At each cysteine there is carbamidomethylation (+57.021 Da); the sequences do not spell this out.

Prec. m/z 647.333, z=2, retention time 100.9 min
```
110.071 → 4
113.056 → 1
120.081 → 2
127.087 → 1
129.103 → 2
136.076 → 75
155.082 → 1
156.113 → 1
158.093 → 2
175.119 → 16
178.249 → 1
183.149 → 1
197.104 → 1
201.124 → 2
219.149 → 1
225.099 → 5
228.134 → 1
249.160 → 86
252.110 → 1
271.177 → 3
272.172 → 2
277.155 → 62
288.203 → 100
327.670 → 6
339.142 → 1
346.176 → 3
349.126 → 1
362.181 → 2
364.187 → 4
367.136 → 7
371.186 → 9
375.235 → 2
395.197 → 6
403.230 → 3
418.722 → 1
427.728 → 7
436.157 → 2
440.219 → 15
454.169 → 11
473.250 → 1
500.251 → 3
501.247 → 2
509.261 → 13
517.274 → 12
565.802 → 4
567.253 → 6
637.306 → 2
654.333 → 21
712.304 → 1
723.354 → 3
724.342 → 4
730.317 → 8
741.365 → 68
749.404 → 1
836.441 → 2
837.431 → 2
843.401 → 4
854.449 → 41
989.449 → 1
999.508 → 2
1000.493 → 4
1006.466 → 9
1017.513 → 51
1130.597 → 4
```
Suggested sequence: YLYLSHNDIR (almost certain)
Modified residues: none; Theoretical neutral mass: 1292.6513 Da; Cleavages seen: 9 of 9; Neutral mass: 1292.651 Da; Order taken from the database: none
What each peak is:
175.119,y1
288.203,y2
403.230,y3
517.274,y4
654.333,y5
327.670,y5++
741.365,y6
371.186,y6++
854.449,y7
427.728,y7++
1017.513,y8
509.261,y8++
1130.597,y9
565.802,y9++
277.155,b2
440.219,b3
1006.466,b8
158.093,y1-NH3
271.177,y2-NH3
500.251,y4-NH3
637.306,y5-NH3
723.354,y6-H2O
724.342,y6-NH3
362.181,y6-H2O++
836.441,y7-H2O
418.722,y7-H2O++
999.508,y8-H2O
1000.493,y8-NH3
249.160,a2
197.104,SH-CO internal
201.124,LS internal
225.099,SH internal
252.110,HN internal
339.142,SHN internal
346.176,YLS-H2O internal
364.187,YLS internal
367.136,HND internal
454.169,SHND internal
501.247,YLSH internal
110.071,imm H
136.076,imm Y

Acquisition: The sample was taken from Homo sapiens. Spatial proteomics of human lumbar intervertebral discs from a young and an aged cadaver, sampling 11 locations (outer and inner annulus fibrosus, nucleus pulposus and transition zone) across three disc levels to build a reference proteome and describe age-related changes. The sample: material: intervertebral disc; extract: 4M guanidine hydrochloride extract, tryptic peptides; fraction: high pH reversed-phase fraction 2. The digest was prepared with trypsin. Acquisition: HCD on Orbitrap Fusion Lumos.